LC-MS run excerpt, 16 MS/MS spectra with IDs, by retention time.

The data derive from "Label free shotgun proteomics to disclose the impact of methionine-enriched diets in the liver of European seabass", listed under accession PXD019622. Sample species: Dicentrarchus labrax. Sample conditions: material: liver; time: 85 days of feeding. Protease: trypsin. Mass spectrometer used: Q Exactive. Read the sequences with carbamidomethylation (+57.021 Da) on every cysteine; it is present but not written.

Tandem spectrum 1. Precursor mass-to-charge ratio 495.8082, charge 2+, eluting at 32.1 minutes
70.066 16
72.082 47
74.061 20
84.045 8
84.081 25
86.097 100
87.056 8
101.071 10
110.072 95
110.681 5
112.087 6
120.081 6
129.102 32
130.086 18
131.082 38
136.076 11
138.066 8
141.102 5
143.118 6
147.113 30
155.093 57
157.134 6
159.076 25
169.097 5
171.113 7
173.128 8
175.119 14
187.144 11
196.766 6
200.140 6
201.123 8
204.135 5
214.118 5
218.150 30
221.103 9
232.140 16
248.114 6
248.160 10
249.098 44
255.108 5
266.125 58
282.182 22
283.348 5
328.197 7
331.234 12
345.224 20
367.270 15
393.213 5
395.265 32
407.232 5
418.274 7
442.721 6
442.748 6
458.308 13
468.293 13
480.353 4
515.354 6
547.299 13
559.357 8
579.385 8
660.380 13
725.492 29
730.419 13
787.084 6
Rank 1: HQPLAIIAK
Estimated confidence: 0.99
Other possibilities: none found
Elemental formula: C46H79N13O11 | Mass error: -0.4 ppm | Intensity explained: 56% | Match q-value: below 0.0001 | Residues whose order the peaks leave open: H1-Q2, P3-L4
Interpreted peaks: 70.066 [imm. P], 84.045 [imm. Q-NH3], 84.081 [imm. K-NH3], 86.097 [imm. L/I], 101.071 [imm. Q], 110.072 [imm. H], 129.102 [y(1)-H2O], 130.086 [y(1)-NH3], 147.113 [y(1)], 200.140 [y(2)-H2O], 201.123 [y(2)-NH3], 218.150 [y(2)], 248.114 [b(2)-H2O], 249.098 [b(2)-NH3], 266.125 [b(2)], 282.182 [PLA internal], 331.234 [y(3)], 395.265 [PLAI internal], 515.354 [y(5)], 547.299 [b(5)], 579.385 [PLAIIA internal], 660.380 [b(6)], 725.492 [y(7)]

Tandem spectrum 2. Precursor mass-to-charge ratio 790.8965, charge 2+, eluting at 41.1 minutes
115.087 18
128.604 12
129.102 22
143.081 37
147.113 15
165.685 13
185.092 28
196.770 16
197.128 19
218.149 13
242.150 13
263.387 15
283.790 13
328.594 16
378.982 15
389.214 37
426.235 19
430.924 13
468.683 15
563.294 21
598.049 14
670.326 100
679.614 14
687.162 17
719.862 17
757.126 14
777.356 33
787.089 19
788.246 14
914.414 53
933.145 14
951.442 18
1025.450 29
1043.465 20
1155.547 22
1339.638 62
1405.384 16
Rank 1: AAVPSIQHCLDNGAK
Estimated confidence: 0.99
Other possibilities: none found
Elemental formula: C66H109N21O22S | Mass error: +0.5 ppm | Intensity explained: 66% | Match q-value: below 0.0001 | Protein match: Phosphoglycerate kinase (pgk1, A0A8C4IFY6) | Taxon: Dicentrarchus labrax | Residues whose order the peaks leave open: P4-S5, I6-Q7, C9-D11, N12-G13
Interpreted peaks: 115.087 [a(2)], 129.102 [y(1)-H2O], 143.081 [b(2)], 147.113 [y(1)], 185.092 [PS internal], 197.128 [VP internal], 218.149 [y(2)], 242.150 [b(3)], 389.214 [y(4)], 426.235 [b(5)], 563.294 [PSIQH internal], 670.326 [y(12) 2+], 719.862 [y(13) 2+], 777.356 [y(7)], 914.414 [y(8)], 1025.450 [y(9)-NH3], 1155.547 [y(10)], 1339.638 [y(12)]

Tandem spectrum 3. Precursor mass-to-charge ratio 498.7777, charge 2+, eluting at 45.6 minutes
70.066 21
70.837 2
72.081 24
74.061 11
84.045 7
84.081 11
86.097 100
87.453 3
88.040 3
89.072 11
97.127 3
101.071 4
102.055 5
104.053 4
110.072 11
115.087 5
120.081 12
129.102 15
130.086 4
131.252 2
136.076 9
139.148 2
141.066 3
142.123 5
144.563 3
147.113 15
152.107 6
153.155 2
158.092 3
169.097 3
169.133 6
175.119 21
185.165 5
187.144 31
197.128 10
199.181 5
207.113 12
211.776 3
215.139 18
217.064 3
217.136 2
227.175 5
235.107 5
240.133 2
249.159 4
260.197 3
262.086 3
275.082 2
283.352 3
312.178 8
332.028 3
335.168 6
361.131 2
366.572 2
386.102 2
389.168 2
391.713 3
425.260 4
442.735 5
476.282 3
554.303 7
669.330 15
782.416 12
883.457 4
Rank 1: LTLDELHR
Estimated confidence: 0.99
Other possibilities: none found
Elemental formula: C43H73N13O14 | Mass error: +0.9 ppm | Intensity explained: 52% | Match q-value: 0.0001 | Protein match: Sodium/potassium-transporting ATPase subunit alpha (A0A0H4U807) | Taxon: Dicentrarchus labrax | Residues whose order the peaks leave open: none
Interpreted peaks: 74.061 [imm. T], 84.045 [imm. E-H2O], 86.097 [imm. L/I], 88.040 [imm. D], 102.055 [imm. E], 110.072 [imm. H], 158.092 [y(1)-NH3], 175.119 [y(1)], 187.144 [a(2)], 197.128 [b(2)-H2O], 215.139 [b(2)], 312.178 [y(2)], 335.168 [y(5) 2+], 391.713 [y(6) 2+], 425.260 [y(3)], 554.303 [y(4)], 669.330 [y(5)], 782.416 [y(6)], 883.457 [y(7)]

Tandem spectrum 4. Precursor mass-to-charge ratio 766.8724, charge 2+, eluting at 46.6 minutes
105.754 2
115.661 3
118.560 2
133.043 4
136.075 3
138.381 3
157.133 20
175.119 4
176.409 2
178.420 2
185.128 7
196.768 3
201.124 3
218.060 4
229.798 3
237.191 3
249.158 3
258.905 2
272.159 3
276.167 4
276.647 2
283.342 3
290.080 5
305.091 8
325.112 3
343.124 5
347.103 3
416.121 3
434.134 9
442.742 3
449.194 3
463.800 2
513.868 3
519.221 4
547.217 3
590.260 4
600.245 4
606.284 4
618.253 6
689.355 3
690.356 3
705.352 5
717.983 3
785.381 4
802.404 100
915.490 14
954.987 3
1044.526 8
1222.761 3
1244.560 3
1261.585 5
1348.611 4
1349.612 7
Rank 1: AISGCEIPVSNETR
Estimated confidence: 0.99
Other possibilities: none found
Elemental formula: C62H105N19O24S | Mass error: +0.1 ppm | Intensity explained: 75% | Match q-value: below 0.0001 | Protein match: Dolichyl-diphosphooligosaccharide--protein glycosyltransferase subunit 2 (rpn2, A0A8C4FDG4) | Taxon: Dicentrarchus labrax | Residues whose order the peaks leave open: A1-I2, G4-C5, S10-E12
Interpreted peaks: 133.043 [imm. C(cam)], 157.133 [a(2)], 175.119 [y(1)], 185.128 [b(2)], 201.124 [IS internal], 218.060 [GC internal], 272.159 [b(3)], 276.167 [y(2)], 290.080 [CE internal], 305.091 [SGC internal], 347.103 [GCE internal], 434.134 [SGCE internal], 590.260 [a(6)], 600.245 [b(6)-H2O], 606.284 [y(5)], 618.253 [b(6)], 705.352 [y(6)], 785.381 [y(7)-NH3], 802.404 [y(7)], 915.490 [y(8)], 1044.526 [y(9)], 1244.560 [y(11)-NH3], 1261.585 [y(11)], 1348.611 [y(12)], 1349.612 [y(12) isotope]

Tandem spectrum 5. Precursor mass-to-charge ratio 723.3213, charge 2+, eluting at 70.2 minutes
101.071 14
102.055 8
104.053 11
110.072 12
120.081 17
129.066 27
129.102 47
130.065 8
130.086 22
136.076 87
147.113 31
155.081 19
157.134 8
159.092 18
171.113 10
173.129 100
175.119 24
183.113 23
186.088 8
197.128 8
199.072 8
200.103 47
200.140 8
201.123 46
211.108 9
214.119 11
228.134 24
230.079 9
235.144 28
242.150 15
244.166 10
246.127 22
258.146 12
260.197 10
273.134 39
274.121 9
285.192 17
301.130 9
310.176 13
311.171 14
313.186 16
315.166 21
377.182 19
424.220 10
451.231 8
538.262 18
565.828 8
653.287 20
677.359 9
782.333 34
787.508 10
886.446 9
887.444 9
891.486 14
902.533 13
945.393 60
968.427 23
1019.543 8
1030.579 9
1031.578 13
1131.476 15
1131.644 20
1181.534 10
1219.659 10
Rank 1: SLNWYEDNNYK
Estimated confidence: 0.99
Other possibilities: none found
Elemental formula: C65H88N16O22 | Mass error: +1.5 ppm | Intensity explained: 52% | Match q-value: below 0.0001 | Protein match: P-type phospholipid transporter (LOC127354138, A0A8C4HAU3) | Taxon: Dicentrarchus labrax | Residues whose order the peaks leave open: S1-L2
Interpreted peaks: 102.055 [imm. E], 129.102 [y(1)-H2O], 130.086 [y(1)-NH3], 136.076 [imm. Y], 147.113 [y(1)], 159.092 [imm. W], 173.129 [a(2)], 183.113 [b(2)-H2O], 200.140 [LN-CO internal], 201.123 [b(2)], 228.134 [LN internal], 273.134 [NW-CO internal], 301.130 [NW internal], 310.176 [y(2)], 315.166 [b(3)], 424.220 [y(3)], 538.262 [y(4)], 653.287 [y(5)], 782.333 [y(6)], 945.393 [y(7)], 1131.476 [y(8)]

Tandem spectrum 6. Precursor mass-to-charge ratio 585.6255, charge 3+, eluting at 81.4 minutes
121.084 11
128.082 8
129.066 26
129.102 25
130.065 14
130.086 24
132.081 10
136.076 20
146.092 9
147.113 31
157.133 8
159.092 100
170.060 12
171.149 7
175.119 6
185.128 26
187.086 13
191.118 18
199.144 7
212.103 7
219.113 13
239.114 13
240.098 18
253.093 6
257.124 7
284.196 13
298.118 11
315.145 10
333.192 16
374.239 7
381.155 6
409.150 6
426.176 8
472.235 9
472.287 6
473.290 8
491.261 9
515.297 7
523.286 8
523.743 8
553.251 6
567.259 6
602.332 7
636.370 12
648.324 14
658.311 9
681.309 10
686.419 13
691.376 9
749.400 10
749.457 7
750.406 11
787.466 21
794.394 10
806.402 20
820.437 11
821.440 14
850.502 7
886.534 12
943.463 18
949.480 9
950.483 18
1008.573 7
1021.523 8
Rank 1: QQWQQLHDSLSAWK
Estimated confidence: 0.99
Other possibilities: none found
Elemental formula: C79H115N23O23 | Mass error: +0.6 ppm | Intensity explained: 45% | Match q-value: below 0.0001 | Protein match: Eukaryotic translation initiation factor 3 subunit M (EIF3M, A0A8P4KPK7) | Taxon: Dicentrarchus labrax | Residues whose order the peaks leave open: W3-L6, S9-L10, S11-A12
Interpreted peaks: 129.102 [y(1)-H2O], 130.086 [y(1)-NH3], 147.113 [y(1)], 159.092 [imm. W], 239.114 [b(2)-H2O], 240.098 [b(2)-NH3], 253.093 [HD internal], 257.124 [b(2)], 315.145 [QW internal], 333.192 [y(2)], 426.176 [b(3)-NH3], 472.235 [y(8) 2+], 491.261 [y(4)], 523.743 [b(8)-H2O 2+], 553.251 [b(4)-H2O], 567.259 [b(9)-H2O 2+], 648.324 [y(11)-NH3 2+], 681.309 [b(5)-H2O], 691.376 [y(6)], 794.394 [b(6)-H2O], 806.402 [y(7)], 943.463 [y(8)]
Likely co-fragmented peptide: IAVVTGAALGIGK, charge 2, m/z 585.37; its peaks: 185.128 [b(2)], 284.196 [b(3)], 374.239 [y(4)], 686.419 [y(8)], 787.466 [y(9)], 886.534 [y(10)]

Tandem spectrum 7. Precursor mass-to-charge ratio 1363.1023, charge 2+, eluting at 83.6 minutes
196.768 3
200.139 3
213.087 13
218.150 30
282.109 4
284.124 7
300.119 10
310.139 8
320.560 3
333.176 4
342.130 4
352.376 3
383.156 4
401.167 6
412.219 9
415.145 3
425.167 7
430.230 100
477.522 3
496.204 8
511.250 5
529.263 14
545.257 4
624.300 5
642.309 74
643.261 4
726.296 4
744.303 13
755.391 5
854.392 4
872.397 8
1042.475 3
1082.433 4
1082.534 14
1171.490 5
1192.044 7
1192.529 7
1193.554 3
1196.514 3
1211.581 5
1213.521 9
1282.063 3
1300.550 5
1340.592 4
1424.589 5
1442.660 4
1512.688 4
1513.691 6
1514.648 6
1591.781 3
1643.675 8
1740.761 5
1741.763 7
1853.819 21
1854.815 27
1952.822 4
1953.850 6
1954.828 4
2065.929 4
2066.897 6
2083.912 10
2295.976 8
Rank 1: IDDPSDTKPEDWDEPETIPDPDAK
Estimated confidence: 0.99
Other possibilities: none found
Elemental formula: C117H173N27O48 | Mass error: -0.9 ppm | Intensity explained: 82% | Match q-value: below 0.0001 | Residues whose order the peaks leave open: I1-D6, P9-D11, W12-D13, P15-T17, A23-K24
Interpreted peaks: 200.139 [y(2)-H2O], 213.087 [DP internal], 218.150 [y(2)], 282.109 [DPS-H2O internal], 284.124 [PDA internal], 300.119 [DPS internal], 310.139 [PDP internal], 333.176 [y(3)], 342.130 [PED internal], 401.167 [PSDT internal], 412.219 [y(4)-H2O], 415.145 [DDPS internal], 425.167 [PDPD internal], 430.230 [y(4)], 496.204 [PDPDA internal], 529.263 [PSDTK internal], 545.257 [y(5)], 624.300 [y(6)-H2O], 642.309 [y(6)], 643.261 [b(6)], 726.296 [b(7)-H2O], 744.303 [b(7)], 755.391 [y(7)], 854.392 [b(8)-H2O], 872.397 [b(8)], 1082.534 [y(10)], 1193.554 [y(11)-H2O], 1211.581 [y(11)], 1213.521 [b(11)], 1512.688 [y(13)], 1513.691 [y(13) isotope], 1643.675 [b(14)], 1853.819 [y(16)], 1854.815 [y(16) isotope], 1952.822 [b(17)-H2O], 2065.929 [y(18)-NH3], 2083.912 [b(18)], 2295.976 [b(20)]

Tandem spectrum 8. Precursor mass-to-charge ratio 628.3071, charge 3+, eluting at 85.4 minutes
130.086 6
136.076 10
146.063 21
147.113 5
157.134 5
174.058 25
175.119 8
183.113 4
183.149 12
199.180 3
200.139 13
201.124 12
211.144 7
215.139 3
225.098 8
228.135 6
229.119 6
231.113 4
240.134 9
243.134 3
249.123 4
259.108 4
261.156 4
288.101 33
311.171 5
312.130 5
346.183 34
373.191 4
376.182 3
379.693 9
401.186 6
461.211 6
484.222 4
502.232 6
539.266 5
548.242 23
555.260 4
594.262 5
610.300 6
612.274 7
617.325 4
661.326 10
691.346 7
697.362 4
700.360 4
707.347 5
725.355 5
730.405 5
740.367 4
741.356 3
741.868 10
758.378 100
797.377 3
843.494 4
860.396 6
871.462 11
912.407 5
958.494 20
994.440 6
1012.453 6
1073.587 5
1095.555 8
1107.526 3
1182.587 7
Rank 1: [Acetyl]-MNLTAQSHSIPLSDGNR
Estimated confidence: 0.99
Other possibilities: none found
Elemental formula: C77H127N25O28S | Mass error: -0.4 ppm | Intensity explained: 76% | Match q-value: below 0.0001 | Protein match: NADP-dependent oxidoreductase domain-containing protein (LOC127353522, A0A8C4NWF5) | Taxon: Dicentrarchus labrax | Residues whose order the peaks leave open: A5-Q6, G15-N16
Interpreted peaks: 146.063 [a(1)], 174.058 [b(1)], 175.119 [y(1)], 183.113 [SI-H2O internal], 183.149 [IP-CO internal], 200.139 [NL-CO internal], 201.124 [SI internal], 211.144 [IP internal], 215.139 [LT internal], 225.098 [SH internal], 228.135 [NL internal], 288.101 [b(2)], 312.130 [SHS internal], 346.183 [y(3)], 373.191 [a(3)], 379.693 [y(7) 2+], 401.186 [b(3)], 461.211 [y(4)], 484.222 [b(4)-H2O], 502.232 [b(4)], 548.242 [y(5)], 555.260 [b(5)-H2O], 661.326 [y(6)], 691.346 [y(13) 2+], 740.367 [y(7)-H2O], 741.356 [y(7)-NH3], 741.868 [y(14) 2+], 758.378 [y(7)], 871.462 [y(8)], 958.494 [y(9)], 994.440 [b(9)-H2O], 1012.453 [b(9)], 1095.555 [y(10)], 1107.526 [b(10)-H2O], 1182.587 [y(11)]

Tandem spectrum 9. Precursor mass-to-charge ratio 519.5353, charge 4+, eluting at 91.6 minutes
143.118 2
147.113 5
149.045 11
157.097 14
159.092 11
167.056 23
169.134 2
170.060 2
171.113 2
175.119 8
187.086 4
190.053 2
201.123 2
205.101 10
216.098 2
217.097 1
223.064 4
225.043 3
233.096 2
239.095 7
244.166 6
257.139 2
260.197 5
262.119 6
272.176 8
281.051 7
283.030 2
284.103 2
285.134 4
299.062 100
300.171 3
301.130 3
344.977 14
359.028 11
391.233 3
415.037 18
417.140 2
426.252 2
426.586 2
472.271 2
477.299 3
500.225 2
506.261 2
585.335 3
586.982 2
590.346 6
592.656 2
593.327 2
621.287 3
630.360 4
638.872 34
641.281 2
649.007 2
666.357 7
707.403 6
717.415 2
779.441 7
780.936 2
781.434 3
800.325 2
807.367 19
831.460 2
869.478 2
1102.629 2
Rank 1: LWNTFHPPELVRPALER
Estimated confidence: 0.99
Other possibilities: none found
Elemental formula: C97H147N27O24 | Mass error: +0.4 ppm | Intensity explained: 23% | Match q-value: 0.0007 | Protein match: NADP-dependent oxidoreductase domain-containing protein (LOC127353522, A0A8C4NWF5) | Taxon: Dicentrarchus labrax | Residues whose order the peaks leave open: L1-W2, P8-E9, L10-R12, P13-E16
Interpreted peaks: 159.092 [imm. W], 175.119 [y(1)], 272.176 [a(2)], 300.171 [b(2)], 426.252 [y(11) 3+], 426.586 [y(11) 3+ isotope], 477.299 [y(8) 2+], 500.225 [NTFH internal], 585.335 [y(5)], 590.346 [y(10) 2+], 592.656 [y(15) 3+], 630.360 [y(11)-NH3 2+], 638.872 [y(11) 2+], 707.403 [y(12) 2+], 780.936 [y(13) 2+], 781.434 [y(13) 2+ isotope], 831.460 [y(14) 2+]

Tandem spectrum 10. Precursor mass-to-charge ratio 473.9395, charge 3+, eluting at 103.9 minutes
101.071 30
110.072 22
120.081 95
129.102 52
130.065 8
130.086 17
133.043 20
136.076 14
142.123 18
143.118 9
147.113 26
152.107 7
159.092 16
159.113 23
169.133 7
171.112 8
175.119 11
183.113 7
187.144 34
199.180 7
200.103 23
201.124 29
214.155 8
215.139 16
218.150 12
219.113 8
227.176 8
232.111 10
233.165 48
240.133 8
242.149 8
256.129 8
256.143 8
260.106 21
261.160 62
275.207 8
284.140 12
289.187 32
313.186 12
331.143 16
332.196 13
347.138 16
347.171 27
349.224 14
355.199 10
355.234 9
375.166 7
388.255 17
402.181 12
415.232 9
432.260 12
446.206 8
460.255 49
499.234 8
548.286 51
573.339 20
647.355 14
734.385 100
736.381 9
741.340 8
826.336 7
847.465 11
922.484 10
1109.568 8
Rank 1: IFAQIISVCVAAK
Estimated confidence: 0.99
Other possibilities: none found
Elemental formula: C65H110N16O17S | Mass error: +0.8 ppm | Intensity explained: 75% | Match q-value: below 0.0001 | Residues whose order the peaks leave open: I1-F2
Interpreted peaks: 101.071 [imm. Q], 120.081 [imm. F], 129.102 [y(1)-H2O], 130.086 [y(1)-NH3], 133.043 [imm. C(cam)], 143.118 [VA-CO internal], 147.113 [y(1)], 171.112 [VA internal], 199.180 [II-CO internal], 200.103 [AQ internal], 201.124 [y(2)-NH3], 214.155 [QI-CO internal], 218.150 [y(2)], 219.113 [FA internal], 227.176 [II internal], 232.111 [VC-CO internal], 233.165 [a(2)], 242.149 [QI internal], 260.106 [VC internal], 261.160 [b(2)], 289.187 [y(3)], 313.186 [AQI internal], 331.143 [CVA internal], 332.196 [b(3)], 347.138 [SVC internal], 347.171 [FAQ internal], 355.234 [QII internal], 388.255 [y(4)], 402.181 [CVAA internal], 415.232 [y(8)-H2O 2+], 432.260 [a(4)], 446.206 [SVCV internal], 460.255 [b(4)], 548.286 [y(5)], 573.339 [b(5)], 647.355 [y(6)], 734.385 [y(7)], 847.465 [y(8)]

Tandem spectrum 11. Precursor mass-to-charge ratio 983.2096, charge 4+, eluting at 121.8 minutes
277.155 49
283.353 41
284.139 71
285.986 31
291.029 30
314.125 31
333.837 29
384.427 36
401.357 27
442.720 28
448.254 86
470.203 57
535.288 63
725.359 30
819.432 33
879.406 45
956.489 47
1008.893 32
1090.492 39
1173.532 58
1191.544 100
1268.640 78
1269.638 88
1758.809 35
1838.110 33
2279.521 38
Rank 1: YLTLTHSCNTPWADNWLVDTGSEPSQHNGLSPFGK
Estimated confidence: 0.90
Other possibilities: none found
Elemental formula: C174H253N47O56S | Mass error: -0.6 ppm | Intensity explained: 66% | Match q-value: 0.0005 | Protein match: Dipeptidase (dpep1, A0A8C4I3W5) | Taxon: Dicentrarchus labrax | Residues whose order the peaks leave open: Y1-L2, T3-N9, P11-V18, D19-E23, P24-Q26, N28-L30, P32-K35
Interpreted peaks: 277.155 [b(2)], 284.139 [PW internal], 448.254 [y(4)], 470.203 [PWAD internal], 535.288 [y(5)], 819.432 [y(8)], 879.406 [y(17) 2+], 956.489 [y(9)], 1090.492 [b(9)], 1173.532 [b(10)-H2O], 1191.544 [b(10)], 1268.640 [y(12)], 1269.638 [y(12) isotope]

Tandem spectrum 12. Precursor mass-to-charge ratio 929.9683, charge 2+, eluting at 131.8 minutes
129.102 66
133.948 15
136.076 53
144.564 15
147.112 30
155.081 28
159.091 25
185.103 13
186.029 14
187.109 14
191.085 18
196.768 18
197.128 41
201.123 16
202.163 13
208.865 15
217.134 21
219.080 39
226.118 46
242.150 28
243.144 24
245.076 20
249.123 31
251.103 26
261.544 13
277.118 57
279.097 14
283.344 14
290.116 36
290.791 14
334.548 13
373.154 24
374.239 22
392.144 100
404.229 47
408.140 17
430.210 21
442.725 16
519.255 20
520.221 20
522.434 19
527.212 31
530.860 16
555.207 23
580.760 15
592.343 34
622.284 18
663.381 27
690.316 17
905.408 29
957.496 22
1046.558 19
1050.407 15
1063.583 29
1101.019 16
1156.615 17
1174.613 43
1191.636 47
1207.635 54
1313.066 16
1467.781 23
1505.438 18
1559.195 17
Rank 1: FEDYIQSVDVAAFNKI
Estimated confidence: 0.99
Other possibilities: none found
Elemental formula: C86H127N19O27 | Mass error: +3.9 ppm | Intensity explained: 36% | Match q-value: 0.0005 | Protein match: Eukaryotic translation elongation factor 1 delta b (guanine nucleotide exchange protein) (LOC127349895, A0A8C4H2U4) | Taxon: Dicentrarchus labrax | Residues whose order the peaks leave open: F1-E2, S7-V10, A12-F13, N14-I16
Interpreted peaks: 136.076 [imm. Y], 242.150 [VAA internal], 249.123 [a(2)], 277.118 [b(2)], 374.239 [y(3)], 392.144 [b(3)], 408.140 [EDY internal], 527.212 [a(4)], 555.207 [b(4)], 592.343 [y(5)], 663.381 [y(6)], 1046.558 [y(10)-NH3], 1063.583 [y(10)], 1174.613 [y(11)-NH3], 1191.636 [y(11)], 1467.781 [y(13)]

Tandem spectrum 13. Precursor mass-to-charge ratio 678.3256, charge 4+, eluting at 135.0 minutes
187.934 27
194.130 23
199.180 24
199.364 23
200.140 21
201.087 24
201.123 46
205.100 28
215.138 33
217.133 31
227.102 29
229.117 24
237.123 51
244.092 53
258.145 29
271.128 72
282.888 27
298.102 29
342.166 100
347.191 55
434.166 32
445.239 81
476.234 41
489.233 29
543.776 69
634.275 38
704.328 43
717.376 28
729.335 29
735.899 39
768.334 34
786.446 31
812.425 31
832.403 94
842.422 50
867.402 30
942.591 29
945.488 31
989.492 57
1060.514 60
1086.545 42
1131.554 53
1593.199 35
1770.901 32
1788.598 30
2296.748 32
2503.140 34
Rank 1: KEKEFEETMDALQADIDQLEAEK
Estimated confidence: 0.90
Other possibilities: none found
Elemental formula: C115H184N28O45S | Mass error: +1.5 ppm | Intensity explained: 23% | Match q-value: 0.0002 | Protein match: Dynactin subunit 1 (LOC127379281, A0A8C4EDC8) | Taxon: Dicentrarchus labrax | Residues whose order the peaks leave open: K1-E2, K3-D10, A11-Q13, Q18-L19, A21-K23
Interpreted peaks: 258.145 [b(2)], 347.191 [y(3)], 476.234 [y(4)], 634.275 [b(10) 2+], 717.376 [y(6)], 832.403 [y(7)], 945.488 [y(8)], 1060.514 [y(9)], 1131.554 [y(10)]

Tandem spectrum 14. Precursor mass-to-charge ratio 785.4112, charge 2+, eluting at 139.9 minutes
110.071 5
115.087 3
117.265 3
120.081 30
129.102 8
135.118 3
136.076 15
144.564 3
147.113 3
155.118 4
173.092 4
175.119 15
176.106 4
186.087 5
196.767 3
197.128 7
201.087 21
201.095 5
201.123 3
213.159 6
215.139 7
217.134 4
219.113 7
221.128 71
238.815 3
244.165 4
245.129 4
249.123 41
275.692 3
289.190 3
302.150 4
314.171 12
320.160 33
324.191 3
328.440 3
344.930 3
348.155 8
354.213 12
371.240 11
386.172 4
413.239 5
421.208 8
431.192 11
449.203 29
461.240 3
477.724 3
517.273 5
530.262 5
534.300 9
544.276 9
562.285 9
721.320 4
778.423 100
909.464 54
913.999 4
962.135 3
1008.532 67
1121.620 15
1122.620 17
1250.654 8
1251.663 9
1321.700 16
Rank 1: TFAEIVMPFYPVR
Estimated confidence: 0.99
Other possibilities: none found
Elemental formula: C76H112N16O18S | Mass error: +1.1 ppm | Intensity explained: 87% | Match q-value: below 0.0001 | Protein match: NADH dehydrogenase [ubiquinone] 1 subunit C2 (ndufc2, A0A8P4KLN2) | Taxon: Dicentrarchus labrax | Residues whose order the peaks leave open: T1-F2, P8-F9, P11-V12
Interpreted peaks: 120.081 [imm. F], 136.076 [imm. Y], 173.092 [AE-CO internal], 175.119 [y(1)], 197.128 [PV internal], 201.087 [AE internal], 213.159 [IV internal], 217.134 [PF-CO internal], 219.113 [FA internal], 221.128 [a(2)], 245.129 [PF internal], 249.123 [b(2)], 302.150 [b(3)-H2O], 314.171 [AEI internal], 320.160 [b(3)], 348.155 [FAE internal], 354.213 [y(3)-NH3], 371.240 [y(3)], 413.239 [AEIV internal], 421.208 [a(4)], 431.192 [b(4)-H2O], 449.203 [b(4)], 461.240 [FAEI internal], 517.273 [y(4)-NH3], 534.300 [y(4)], 544.276 [b(5)-H2O], 562.285 [b(5)], 778.423 [y(6)], 909.464 [y(7)], 1008.532 [y(8)], 1121.620 [y(9)], 1122.620 [y(9) isotope], 1250.654 [y(10)], 1251.663 [y(10) isotope], 1321.700 [y(11)]

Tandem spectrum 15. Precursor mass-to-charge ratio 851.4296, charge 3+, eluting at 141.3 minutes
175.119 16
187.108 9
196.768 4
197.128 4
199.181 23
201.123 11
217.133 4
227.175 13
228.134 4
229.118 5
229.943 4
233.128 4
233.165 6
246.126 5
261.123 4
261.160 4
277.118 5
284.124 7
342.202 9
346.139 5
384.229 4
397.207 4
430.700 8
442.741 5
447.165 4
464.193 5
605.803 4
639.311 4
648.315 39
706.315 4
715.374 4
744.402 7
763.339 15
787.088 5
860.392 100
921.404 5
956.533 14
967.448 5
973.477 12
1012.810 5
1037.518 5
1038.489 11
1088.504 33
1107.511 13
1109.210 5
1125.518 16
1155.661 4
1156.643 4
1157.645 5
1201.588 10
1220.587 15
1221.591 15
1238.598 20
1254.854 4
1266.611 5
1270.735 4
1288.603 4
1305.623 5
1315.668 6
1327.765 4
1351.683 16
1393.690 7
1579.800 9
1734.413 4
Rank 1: SVSVDLNHDASLLIDIPDALCER
Estimated confidence: 0.99
Other possibilities: none found
Elemental formula: C108H178N30O39S | Mass error: +3.2 ppm | Intensity explained: 72% | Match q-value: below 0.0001 | Residues whose order the peaks leave open: S1-V2, S3-D9, A19-L20, C21-E22
Interpreted peaks: 175.119 [y(1)], 187.108 [b(2)], 199.181 [LL-CO internal], 201.123 [SL internal], 227.175 [LL internal], 228.134 [LN internal], 229.118 [DL internal], 284.124 [PDA internal], 342.202 [LID internal], 397.207 [IPDA internal], 430.700 [y(7) 2+], 447.165 [y(3)-NH3], 464.193 [y(3)], 648.315 [y(5)], 763.339 [y(6)], 860.392 [y(7)], 967.448 [b(9)], 973.477 [y(8)], 1038.489 [b(10)], 1088.504 [y(9)], 1107.511 [b(11)-H2O], 1125.518 [b(11)], 1201.588 [y(10)], 1220.587 [b(12)-H2O], 1221.591 [b(12)-H2O isotope], 1238.598 [b(12)], 1351.683 [b(13)], 1579.800 [b(15)]

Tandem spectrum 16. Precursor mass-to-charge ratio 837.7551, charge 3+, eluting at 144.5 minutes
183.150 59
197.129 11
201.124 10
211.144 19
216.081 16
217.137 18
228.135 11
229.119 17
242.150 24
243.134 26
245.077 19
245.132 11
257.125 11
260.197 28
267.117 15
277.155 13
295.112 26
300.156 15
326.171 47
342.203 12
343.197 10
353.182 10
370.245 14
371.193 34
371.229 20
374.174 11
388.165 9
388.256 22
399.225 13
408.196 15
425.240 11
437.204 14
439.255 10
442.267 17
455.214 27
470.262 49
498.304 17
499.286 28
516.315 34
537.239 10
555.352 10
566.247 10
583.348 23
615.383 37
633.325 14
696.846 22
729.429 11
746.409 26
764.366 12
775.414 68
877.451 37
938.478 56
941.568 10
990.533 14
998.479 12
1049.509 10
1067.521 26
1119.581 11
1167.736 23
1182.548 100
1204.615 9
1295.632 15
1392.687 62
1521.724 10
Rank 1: AGLEVIYMIEPIDEYCVQQLK
Estimated confidence: 0.99
Other possibilities: none found
Elemental formula: C113H179N25O35S2 | Mass error: -0.1 ppm | Intensity explained: 88% | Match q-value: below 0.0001 | Protein match: Heat shock protein 90, alpha (cytosolic), class A member 1, tandem duplicate 2 (hsp90aa1.2, A0A8C4DEJ3) | Taxon: Dicentrarchus labrax | Residues whose order the peaks leave open: A1-L3, L20-K21
Interpreted peaks: 183.150 [PI-CO internal], 201.124 [EV-CO internal], 211.144 [PI internal], 217.137 [MI-CO internal], 228.135 [VQ internal], 229.119 [EV internal], 242.150 [b(3)], 243.134 [LE internal], 245.077 [DE internal], 245.132 [MI internal], 257.125 [QQ internal], 260.197 [y(2)], 267.117 [YM-CO internal], 277.155 [IY internal], 295.112 [YM internal], 300.156 [GLE internal], 326.171 [PID internal], 342.203 [LEV internal], 343.197 [a(4)], 353.182 [b(4)-H2O], 370.245 [y(3)-H2O], 371.193 [b(4)], 371.229 [y(3)-NH3], 374.174 [MIE internal], 388.165 [CVQ internal], 388.256 [y(3)], 399.225 [GLEV internal], 408.196 [IYM internal], 442.267 [a(5)], 455.214 [EPID internal], 470.262 [b(5)], 498.304 [y(4)-H2O], 499.286 [y(4)-NH3], 516.315 [y(4)], 537.239 [YMIE internal], 555.352 [a(6)], 583.348 [b(6)], 615.383 [y(5)], 696.846 [y(11) 2+], 746.409 [b(7)], 775.414 [y(6)], 877.451 [b(8)], 938.478 [y(7)], 990.533 [b(9)], 1049.509 [y(8)-H2O], 1067.521 [y(8)], 1119.581 [b(10)], 1182.548 [y(9)], 1295.632 [y(10)], 1392.687 [y(11)], 1521.724 [y(12)]